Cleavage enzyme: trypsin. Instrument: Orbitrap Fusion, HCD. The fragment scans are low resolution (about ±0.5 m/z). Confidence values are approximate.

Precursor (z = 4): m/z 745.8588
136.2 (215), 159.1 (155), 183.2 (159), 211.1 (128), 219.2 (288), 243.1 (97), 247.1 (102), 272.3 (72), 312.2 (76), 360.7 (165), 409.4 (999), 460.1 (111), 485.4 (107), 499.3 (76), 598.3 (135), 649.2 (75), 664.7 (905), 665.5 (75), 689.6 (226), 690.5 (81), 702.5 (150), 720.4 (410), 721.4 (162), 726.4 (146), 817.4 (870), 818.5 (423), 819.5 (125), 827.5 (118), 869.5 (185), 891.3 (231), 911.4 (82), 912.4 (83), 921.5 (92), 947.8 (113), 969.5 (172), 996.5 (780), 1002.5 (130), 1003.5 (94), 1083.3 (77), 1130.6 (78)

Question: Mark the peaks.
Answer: 272.3: y2 +PR; 312.2: y5^2+ +GFF; 720.4: y6 +P; 360.7: y6^2+; 817.4: y7 +P; 409.4: y7^2+; 1002.5: y9 +NA; 1130.6: y10 +Q; 499.3: b4; 598.3: b5 +V; 726.4: b6 +Q; 912.4: b7 +W; 969.5: b8 +G; 485.4: b8^2+; 649.2: b11^2+ +VDN; 869.5: b14^2+ +YNY; 702.5: y6-H2O; 136.2: imm(Y); 159.1: imm(W); 721.4: y6 M+1; 818.5: y7 M+1; 1003.5: y9 M+1

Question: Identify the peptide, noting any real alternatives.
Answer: VDHFVQWGVDNYNYLQNAPPGFFPR (very strong, 99%)